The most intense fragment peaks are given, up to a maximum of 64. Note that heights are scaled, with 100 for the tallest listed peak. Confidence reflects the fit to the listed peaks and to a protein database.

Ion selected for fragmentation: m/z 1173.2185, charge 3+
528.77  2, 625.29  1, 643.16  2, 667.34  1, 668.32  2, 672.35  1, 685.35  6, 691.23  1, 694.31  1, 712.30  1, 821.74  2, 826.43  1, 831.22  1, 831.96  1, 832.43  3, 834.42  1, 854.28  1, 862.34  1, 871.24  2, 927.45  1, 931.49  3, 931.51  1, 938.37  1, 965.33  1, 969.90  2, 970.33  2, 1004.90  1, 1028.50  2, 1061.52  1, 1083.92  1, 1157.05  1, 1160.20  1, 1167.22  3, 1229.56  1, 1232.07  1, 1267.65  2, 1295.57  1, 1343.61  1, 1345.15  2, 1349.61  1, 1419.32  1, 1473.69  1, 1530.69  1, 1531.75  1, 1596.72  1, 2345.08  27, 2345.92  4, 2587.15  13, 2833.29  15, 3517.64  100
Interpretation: VGTAENIFVEC(+57.02)QDC(+57.02)TGENILVDINVMNHPTK (0.90)
Modified residues: carbamidomethylation on C11 and carbamidomethylation on C14; Precursor error: +0.4 ppm; Matched intensity: 67%; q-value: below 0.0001; Protein: Complement C3-like (LOC116064053, A0A8D0AA77); Protein positions: 37-67; Measured neutral mass: 3516.634 Da; Order taken from the database: V1-E5, C11-L20, V21-N24, V25-K31
Labelled peaks: y7 (826.43), y11 (1267.65), y21²⁺ (1229.56), y22 (2587.15), y23²⁺ (1343.61), y24 (2833.29), y25²⁺ (1473.69), y26²⁺ (1530.69), b7 (685.35), b8 (832.43), b9 (931.49), b7-H2O (667.34), b7-NH3 (668.32), precursor-H2O³⁺ (1167.22), precursor (3517.64)

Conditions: Proteins were subjected to digestion with trypsin. Measurements were performed with timsTOF Pro as the instrument.